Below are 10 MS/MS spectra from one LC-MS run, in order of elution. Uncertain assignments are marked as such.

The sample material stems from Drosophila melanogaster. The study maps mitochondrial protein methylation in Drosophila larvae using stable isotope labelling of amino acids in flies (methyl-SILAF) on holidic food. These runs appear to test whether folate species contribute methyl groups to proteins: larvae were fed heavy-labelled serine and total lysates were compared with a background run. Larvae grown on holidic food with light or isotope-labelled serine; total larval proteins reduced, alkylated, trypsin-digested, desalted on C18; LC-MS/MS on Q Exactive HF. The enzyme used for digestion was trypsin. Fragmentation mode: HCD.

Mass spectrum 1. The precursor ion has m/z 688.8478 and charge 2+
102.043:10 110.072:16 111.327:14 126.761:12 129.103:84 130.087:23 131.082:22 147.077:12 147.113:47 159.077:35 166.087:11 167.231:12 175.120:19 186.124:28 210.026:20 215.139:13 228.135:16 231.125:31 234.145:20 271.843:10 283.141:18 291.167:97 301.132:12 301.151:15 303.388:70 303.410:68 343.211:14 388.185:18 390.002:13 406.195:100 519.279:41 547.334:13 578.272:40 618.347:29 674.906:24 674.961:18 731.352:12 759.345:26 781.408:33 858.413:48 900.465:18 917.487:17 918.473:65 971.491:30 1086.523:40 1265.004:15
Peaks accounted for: 110.072: H immonium; 129.103: y1-H2O; 130.087: y1-NH3; 131.082: a2; 147.113: y1; 159.077: b2; 186.124: int. GK; 234.145: y2; 291.167: y3; 301.132: int. HY; 301.151: int. DGK; 388.185: y4-H2O; 406.195: y4; 519.279: y5; 578.272: b6-H2O; 618.347: y6; 731.352: a7; 759.345: b7; 781.408: y7; 858.413: b8; 900.465: y8-H2O; 918.473: y8; 971.491: b9; 1086.523: b10
Top candidate: SADGKHYVLN[Deamidated]GSK
Confidence in the match: 99%
Other candidates: n/a

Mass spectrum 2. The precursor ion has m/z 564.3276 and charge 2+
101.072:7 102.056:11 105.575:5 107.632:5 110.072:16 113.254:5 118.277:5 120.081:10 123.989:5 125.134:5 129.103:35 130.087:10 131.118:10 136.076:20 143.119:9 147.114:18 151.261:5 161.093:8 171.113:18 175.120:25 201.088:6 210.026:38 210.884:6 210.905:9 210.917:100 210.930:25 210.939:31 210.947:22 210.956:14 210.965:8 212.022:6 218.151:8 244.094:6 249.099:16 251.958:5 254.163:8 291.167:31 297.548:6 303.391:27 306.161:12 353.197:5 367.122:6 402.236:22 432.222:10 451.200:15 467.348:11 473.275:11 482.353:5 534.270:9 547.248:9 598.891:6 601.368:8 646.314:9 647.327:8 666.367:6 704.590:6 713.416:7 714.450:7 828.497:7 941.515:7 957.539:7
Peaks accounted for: 102.056: E immonium; 129.103: y1-H2O; 130.087: y1-NH3; 143.119: a2; 147.114: y1; 171.113: b2; 402.236: y4; 473.275: y5; 601.368: y6; 714.450: y7; 828.497: y8; 957.539: y9
Top candidate: VAENLKAPGTK
Confidence in the match: 90%
Other candidates: n/a

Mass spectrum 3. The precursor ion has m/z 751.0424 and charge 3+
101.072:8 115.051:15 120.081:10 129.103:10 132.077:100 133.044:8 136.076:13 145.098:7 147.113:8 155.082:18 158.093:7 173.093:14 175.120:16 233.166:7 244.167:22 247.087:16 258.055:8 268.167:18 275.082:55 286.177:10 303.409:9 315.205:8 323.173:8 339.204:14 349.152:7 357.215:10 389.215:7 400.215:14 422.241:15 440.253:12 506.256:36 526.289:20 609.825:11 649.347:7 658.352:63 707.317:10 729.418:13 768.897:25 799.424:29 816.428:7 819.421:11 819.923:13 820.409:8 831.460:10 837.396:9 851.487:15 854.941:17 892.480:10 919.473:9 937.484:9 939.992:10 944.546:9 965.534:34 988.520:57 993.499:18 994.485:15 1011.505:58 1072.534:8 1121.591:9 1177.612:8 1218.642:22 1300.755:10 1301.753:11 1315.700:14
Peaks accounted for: 120.081: F immonium; 133.044: C(cam) immonium; 136.076: Y immonium; 158.093: y1-NH3; 175.120: y1; 247.087: a2; 258.055: b2-NH3; 268.167: int. PGL; 275.082: b2; 286.177: int. LAT; 339.204: int. PGLA; 400.215: y6^2; 440.253: int. PGLAT; 506.256: y8^2; 526.289: int. PLTVD; 768.897: y13^2; 799.424: y6; 819.421: y14^2; 819.923: y14^2 isotope; 854.941: y15^2; 939.992: y17^2; 988.520: y18^2; 993.499: y8-H2O; 994.485: y8-NH3; 1011.505: y8
Top candidate: NC[Carbamidomethyl]PGLATPLTVDPDGTYFRR via the M+1 peak
Confidence in the match: 90%
Other candidates: n/a

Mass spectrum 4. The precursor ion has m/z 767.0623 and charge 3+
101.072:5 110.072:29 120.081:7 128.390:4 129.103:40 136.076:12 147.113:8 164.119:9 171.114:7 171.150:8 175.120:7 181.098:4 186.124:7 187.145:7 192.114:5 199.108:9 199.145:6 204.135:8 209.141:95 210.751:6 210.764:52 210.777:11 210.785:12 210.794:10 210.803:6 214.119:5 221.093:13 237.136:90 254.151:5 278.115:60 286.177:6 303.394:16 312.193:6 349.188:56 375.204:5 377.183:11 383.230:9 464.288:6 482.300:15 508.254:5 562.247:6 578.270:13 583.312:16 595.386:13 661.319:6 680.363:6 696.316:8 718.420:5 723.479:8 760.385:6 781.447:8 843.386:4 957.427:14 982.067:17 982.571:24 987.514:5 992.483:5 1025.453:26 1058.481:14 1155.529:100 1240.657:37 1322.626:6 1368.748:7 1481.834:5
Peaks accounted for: 136.076: Y immonium; 171.150: a2; 175.120: y1; 199.145: b2; 204.135: b4-NH3^2; 760.385: precursor-H2O^3; 781.447: b7; 992.483: y17-H2O^2; 1025.453: y8; 1322.626: y11
Top candidate: VVPKEEVPPPTVPMDYSWAR via the M+2 peak
Confidence in the match: 45%
Other candidates: something else, probability 55%

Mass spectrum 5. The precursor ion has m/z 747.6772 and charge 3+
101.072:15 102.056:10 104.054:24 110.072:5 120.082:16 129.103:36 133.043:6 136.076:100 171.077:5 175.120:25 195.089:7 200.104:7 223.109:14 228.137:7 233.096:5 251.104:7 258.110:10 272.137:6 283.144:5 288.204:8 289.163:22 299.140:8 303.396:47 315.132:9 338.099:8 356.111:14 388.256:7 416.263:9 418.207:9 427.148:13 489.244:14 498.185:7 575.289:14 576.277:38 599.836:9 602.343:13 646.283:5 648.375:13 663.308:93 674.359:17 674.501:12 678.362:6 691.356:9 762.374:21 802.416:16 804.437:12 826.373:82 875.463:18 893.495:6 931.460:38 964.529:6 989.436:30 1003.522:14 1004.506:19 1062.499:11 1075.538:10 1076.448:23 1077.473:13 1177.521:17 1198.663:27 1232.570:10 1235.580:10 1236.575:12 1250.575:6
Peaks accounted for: 101.072: Q immonium; 102.056: E immonium; 104.054: M immonium; 136.076: Y immonium; 175.120: y1; 223.109: int. SY-CO; 228.137: int. VQ; 233.096: int. MT; 251.104: int. SY; 258.110: int. QE; 272.137: y2-NH3; 289.163: y2; 315.132: int. AEN; 418.207: y3; 489.244: y4; 575.289: b5; 576.277: y5; 646.283: y6-NH3; 663.308: y6; 674.359: b6; 802.416: b7; 826.373: y7; 931.460: b8; 989.436: y8; 1062.499: b9; 1177.521: y10; 1232.570: b11-H2O; 1250.575: b11
Top candidate: KLDSMVQEMTSYYSSAENR via the M+2 peak
Confidence in the match: 99%
Other candidates: n/a

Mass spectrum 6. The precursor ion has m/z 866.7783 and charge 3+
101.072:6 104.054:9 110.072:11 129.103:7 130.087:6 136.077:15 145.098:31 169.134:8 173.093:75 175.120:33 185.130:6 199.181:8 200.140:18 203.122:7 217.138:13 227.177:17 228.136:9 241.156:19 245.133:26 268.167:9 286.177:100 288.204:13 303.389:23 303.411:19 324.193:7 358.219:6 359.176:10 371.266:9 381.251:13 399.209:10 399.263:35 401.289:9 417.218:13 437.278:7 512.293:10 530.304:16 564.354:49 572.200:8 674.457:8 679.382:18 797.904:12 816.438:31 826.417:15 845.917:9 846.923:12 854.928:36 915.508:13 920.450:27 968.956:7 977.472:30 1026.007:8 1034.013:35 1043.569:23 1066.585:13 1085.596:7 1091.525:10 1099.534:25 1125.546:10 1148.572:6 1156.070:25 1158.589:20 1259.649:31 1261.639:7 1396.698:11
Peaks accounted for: 101.072: Q immonium; 104.054: M immonium; 110.072: H immonium; 136.077: Y immonium; 145.098: a2; 173.093: b2; 175.120: y1; 185.130: int. AI; 199.181: int. IL-CO; 200.140: int. LN-CO; 217.138: int. LM-CO; 227.177: int. IL; 228.136: int. LN; 245.133: int. LM; 268.167: b3-H2O; 286.177: b3; 288.204: y2; 358.219: int. ILM; 359.176: int. MLN; 371.266: a4; 381.251: b4-H2O; 399.263: b4; 401.289: y3; 512.293: b5-H2O; 530.304: b5; 564.354: y4; 679.382: y5; 797.904: y13^2; 816.438: y6; 826.417: y14^2; 845.917: y15-H2O^2; 854.928: y15^2; 915.508: y7; 920.450: y16^2; 968.956: y17-NH3^2; 977.472: y17^2; 1034.013: y18^2; 1043.569: y8; 1099.534: y19^2; 1156.070: y20^2; 1158.589: y9; 1259.649: y10; 1396.698: y11
Top candidate: TAILMLNMGGPTHTDQVHDYLLR via the M+2 peak
Confidence in the match: 99%
Other candidates: n/a

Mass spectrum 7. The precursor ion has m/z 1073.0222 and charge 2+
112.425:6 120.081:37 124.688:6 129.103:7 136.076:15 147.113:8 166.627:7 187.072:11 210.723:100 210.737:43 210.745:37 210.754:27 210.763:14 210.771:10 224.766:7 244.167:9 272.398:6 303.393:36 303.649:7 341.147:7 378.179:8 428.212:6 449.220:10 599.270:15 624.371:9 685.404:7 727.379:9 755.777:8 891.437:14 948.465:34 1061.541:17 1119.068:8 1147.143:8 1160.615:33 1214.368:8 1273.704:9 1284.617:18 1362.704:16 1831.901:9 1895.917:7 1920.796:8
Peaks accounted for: 129.103: y1-H2O; 136.076: Y immonium; 147.113: y1; 378.179: y3; 449.220: y4; 891.437: y10; 948.465: y11; 1061.541: y12; 1160.615: y13; 1273.704: y14
Top candidate: GGSYDYDLIVIGGGSAGLAC[Carbamidomethyl]AK via the M+1 peak
Confidence in the match: 90%
Other candidates: n/a

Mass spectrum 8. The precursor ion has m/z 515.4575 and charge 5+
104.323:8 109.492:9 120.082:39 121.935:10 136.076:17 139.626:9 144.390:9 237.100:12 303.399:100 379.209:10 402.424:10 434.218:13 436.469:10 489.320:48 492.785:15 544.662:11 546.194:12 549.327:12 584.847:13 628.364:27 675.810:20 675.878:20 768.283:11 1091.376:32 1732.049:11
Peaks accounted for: 136.076: Y immonium; 492.785: y8^2; 546.194: b8^2; 549.327: y9^2; 584.847: y10^2; 628.364: y11^2; 1091.376: b8
Top candidate: C[Carbamidomethyl]YEEHENEIISALEADLRRPK via the M+1 peak
Confidence in the match: 90%
Other candidates: n/a

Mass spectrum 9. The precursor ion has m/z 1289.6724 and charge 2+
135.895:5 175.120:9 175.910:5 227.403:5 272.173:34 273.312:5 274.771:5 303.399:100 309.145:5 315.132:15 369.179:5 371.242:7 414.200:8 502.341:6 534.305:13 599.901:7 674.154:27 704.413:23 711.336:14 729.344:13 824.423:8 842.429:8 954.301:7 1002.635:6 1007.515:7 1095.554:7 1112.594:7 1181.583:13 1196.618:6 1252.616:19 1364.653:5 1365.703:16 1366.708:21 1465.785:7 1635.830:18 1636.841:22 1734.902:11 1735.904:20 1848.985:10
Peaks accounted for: 175.120: y1; 272.173: y2; 315.132: b3; 371.242: y3; 414.200: b4; 534.305: y4; 704.413: y6; 711.336: b7-H2O; 729.344: b7; 824.423: b8-H2O; 842.429: b8; 1007.515: y9; 1181.583: y11; 1252.616: y12; 1365.703: y13; 1366.708: y13 isotope; 1635.830: y16; 1636.841: y16 isotope; 1734.902: y17; 1735.904: y17 isotope
Top candidate: GEQVDTVIVGNVIASSSTDGIYVPR via the M+2 peak
Confidence in the match: 90%
Other candidates: GEQVDTVIVGN[Deamidated]VIASSSTDGIYVPR via the M+1 peak, probability 5%
The extra dalton could be deamidation or an isotope peak.

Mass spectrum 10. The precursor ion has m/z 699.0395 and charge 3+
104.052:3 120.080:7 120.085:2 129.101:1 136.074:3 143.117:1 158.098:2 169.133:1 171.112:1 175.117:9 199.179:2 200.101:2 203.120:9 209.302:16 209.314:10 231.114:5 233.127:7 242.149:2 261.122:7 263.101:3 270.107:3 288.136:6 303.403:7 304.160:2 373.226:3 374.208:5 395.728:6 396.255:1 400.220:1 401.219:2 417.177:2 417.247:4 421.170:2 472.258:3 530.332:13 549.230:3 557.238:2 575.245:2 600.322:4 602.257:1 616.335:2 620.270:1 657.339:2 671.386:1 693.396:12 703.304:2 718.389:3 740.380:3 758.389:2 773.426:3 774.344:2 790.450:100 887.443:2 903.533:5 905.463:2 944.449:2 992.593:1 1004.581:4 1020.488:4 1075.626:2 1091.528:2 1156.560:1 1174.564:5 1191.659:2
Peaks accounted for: 104.052: M immonium; 120.080: F immonium; 136.074: Y immonium; 143.117: int. GL-CO; 171.112: int. GL; 175.117: y1; 203.120: a2; 231.114: b2; 242.149: int. GLA; 263.101: int. FD; 288.136: b3; 304.160: y2; 373.226: a4; 374.208: int. IPY; 395.728: y6^2; 400.220: y3-NH3; 401.219: b4; 417.247: y3; 421.170: int. GTFD; 472.258: b5; 530.332: y4; 600.322: b6; 616.335: int. PYLLE; 657.339: b7; 693.396: y5; 740.380: b8-H2O; 758.389: b8; 773.426: y6-NH3; 790.450: y6; 887.443: b9-H2O; 903.533: y7; 905.463: b9; 1004.581: y8; 1020.488: b10; 1075.626: y9; 1091.528: b11; 1174.564: b12-H2O
Top candidate: MVGLAQGTFDATIPYLLER
Confidence in the match: 99%
Other candidates: n/a